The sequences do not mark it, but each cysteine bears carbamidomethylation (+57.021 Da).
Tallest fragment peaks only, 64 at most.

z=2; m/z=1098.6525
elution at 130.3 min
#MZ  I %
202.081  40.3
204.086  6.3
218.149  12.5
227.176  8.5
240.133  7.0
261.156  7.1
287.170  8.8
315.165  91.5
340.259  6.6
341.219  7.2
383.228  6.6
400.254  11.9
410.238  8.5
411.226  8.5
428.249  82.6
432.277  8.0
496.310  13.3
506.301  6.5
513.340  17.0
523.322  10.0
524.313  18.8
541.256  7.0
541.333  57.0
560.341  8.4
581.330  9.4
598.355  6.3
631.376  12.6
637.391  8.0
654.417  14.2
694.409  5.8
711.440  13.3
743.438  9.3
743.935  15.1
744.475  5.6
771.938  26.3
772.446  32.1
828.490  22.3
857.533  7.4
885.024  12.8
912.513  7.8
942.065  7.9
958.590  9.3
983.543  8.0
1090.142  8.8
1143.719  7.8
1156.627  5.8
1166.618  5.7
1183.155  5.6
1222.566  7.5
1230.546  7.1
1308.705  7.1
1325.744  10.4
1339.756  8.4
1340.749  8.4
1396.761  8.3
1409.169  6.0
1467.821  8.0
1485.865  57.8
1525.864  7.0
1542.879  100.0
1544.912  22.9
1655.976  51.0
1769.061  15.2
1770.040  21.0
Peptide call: SNILLLGPTGSGKTLLAQTLAK
P(correct): 0.99
Elemental formula: C98H174N26O30
Calculated mass: 2195.2889 Da
Mass error: +0.7 ppm
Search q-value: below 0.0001
Stretches of unproven order: S1-N2, P8-S11, G12-K13, T19-L20, A21-K22
Annotated peaks: 218.149: y2 | 432.277: y4 | 560.341: y5 | 631.376: y6 | 744.475: y7 | 857.533: y8 | 958.590: y9 | 1143.719: y11 | 1485.865: y15 | 743.438: y15 2+ | 1542.879: y16 | 771.938: y16 2+ | 1655.976: y17 | 828.490: y17 2+ | 1769.061: y18 | 885.024: y18 2+ | 202.081: b2 | 315.165: b3 | 428.249: b4 | 541.333: b5 | 654.417: b6 | 711.440: b7 | 1339.756: b14 | 1525.864: y16-NH3 | 410.238: b4-H2O | 411.226: b4-NH3 | 523.322: b5-H2O | 524.313: b5-NH3 | 637.391: b6-NH3 | 694.409: b7-NH3 | 287.170: a3 | 400.254: a4 | 513.340: a5 | 1090.142: precursor-NH3 2+ | 227.176: int IL | 340.259: int ILL | 341.219: int NIL | 743.935: y15 2+ 13C | 772.446: y16 2+ 13C | 1340.749: b14 13C

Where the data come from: Species listed for the study: Homo sapiens and Mus musculus. Enzyme used for proteolysis: trypsin. The mass spectrometer was Q Exactive.